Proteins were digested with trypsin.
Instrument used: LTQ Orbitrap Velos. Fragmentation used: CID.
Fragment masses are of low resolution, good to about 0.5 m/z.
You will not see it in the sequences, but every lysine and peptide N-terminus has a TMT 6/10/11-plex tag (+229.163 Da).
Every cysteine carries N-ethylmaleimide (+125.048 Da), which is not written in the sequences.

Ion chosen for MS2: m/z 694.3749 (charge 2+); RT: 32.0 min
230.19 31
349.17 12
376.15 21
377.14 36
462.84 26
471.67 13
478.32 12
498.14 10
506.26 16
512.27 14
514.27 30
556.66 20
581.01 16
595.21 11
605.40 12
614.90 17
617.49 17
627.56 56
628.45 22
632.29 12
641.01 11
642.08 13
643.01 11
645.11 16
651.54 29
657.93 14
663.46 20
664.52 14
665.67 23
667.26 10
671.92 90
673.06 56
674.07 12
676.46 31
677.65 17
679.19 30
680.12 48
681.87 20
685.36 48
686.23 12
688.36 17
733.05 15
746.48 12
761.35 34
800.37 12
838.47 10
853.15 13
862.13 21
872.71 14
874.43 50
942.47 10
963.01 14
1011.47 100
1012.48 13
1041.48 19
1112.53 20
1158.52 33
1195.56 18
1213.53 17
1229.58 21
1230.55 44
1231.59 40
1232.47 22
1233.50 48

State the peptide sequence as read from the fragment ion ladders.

The 2+ precursor ion, m/z 694.3749, has neutral mass 1386.735 Da.

y ladder (C-terminus first), start = water + proton (19.018):
y 761.35: +742.33 = a stretch of undetermined residues
y 874.43: +113.08 = L/I
y 1011.47: +137.04 = H
Gap between the last y ion and the whole peptide (MH+): 376.27 = F with the terminal +229.16

b series, N-terminal end first, starting from the mass of a proton (1.007):
b1 377.14: +376.13 = F with the terminal +229.16
b2 514.27: +137.13 = H
b3 627.56: +113.29 = L/I
b5 942.47: +314.91 = a gap that fits C(+125.05) + S, or E + W (order open)
b6 1041.48: +99.01 = V
b7 1112.53: +71.05 = A
b8 1213.53: +101.00 = T
Last b -> MH+ - H2O (whole peptide): 156.20 = R

What the steps support is FHL<gap 314.91>VATR; they leave the rest open. Any L could be I.

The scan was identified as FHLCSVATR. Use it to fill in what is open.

- C[+125.0477]S: calculated 315.089, observed 314.91
Calculated mass 1386.728 Da; observed 1386.735 Da.

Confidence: very high, 99%
Marked peaks:
y8 1011.47
b3 627.56
y7 874.43
parent-H2O 2+ 685.36
b1 377.14
y6 761.35
b2 514.27
b3 13C 628.45
b7 1112.53
b6 1041.48
b8-H2O 1195.56
b8 1213.53
y8 2+ 506.26
y8 13C 1012.48
a1 349.17
b5 942.47